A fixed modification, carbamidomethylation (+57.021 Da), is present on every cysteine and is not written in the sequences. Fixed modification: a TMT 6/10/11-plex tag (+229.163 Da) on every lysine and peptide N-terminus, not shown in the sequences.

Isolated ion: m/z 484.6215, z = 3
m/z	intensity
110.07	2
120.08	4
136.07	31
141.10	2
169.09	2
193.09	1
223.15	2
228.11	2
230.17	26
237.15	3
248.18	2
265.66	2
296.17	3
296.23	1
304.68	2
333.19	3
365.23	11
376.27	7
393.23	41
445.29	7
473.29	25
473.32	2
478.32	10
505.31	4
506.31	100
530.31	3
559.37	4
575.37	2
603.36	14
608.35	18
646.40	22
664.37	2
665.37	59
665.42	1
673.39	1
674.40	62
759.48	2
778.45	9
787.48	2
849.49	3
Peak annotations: 376.27: y1 +K, 445.29: y2 +S(-h2o), 223.15: y2 2+, 608.35: y3 +Y, 304.68: y3 2+, 665.37: y4 +G, 333.19: y4 2+, 778.45: y5 +L, 849.49: y6 +A, 393.23: b1 +Y, 506.31: b2 +L, 603.36: b3 +P, 674.40: b4 +A, 787.48: b5 +L, 296.17: y3-NH3 2+, 365.23: a1, 478.32: a2, 575.37: a3, 646.40: a4, 759.48: a5, 141.10: PA-CO internal, 169.09: PA internal, 136.07: Y immonium, 230.17: cleaved tag
Proposed peptide: YLPALGYS(-h2o)K, good, 90%
Monoisotopic mass: 1450.8590 Da; Mass error: -11.2 ppm; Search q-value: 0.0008; Observed mass: 1450.843 Da; Residues whose order the peaks leave open: none

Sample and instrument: The analysed material came from Mus musculus. Sample details: run type: fraction series; material: striatum; mixed conditions: vehicle + L-dopa and sitagliptin + L-dopa; fraction: fraction 01. Enzyme used for proteolysis: trypsin. The mass spectrometer used was Orbitrap Exploris 240, with HCD as the fragmentation method.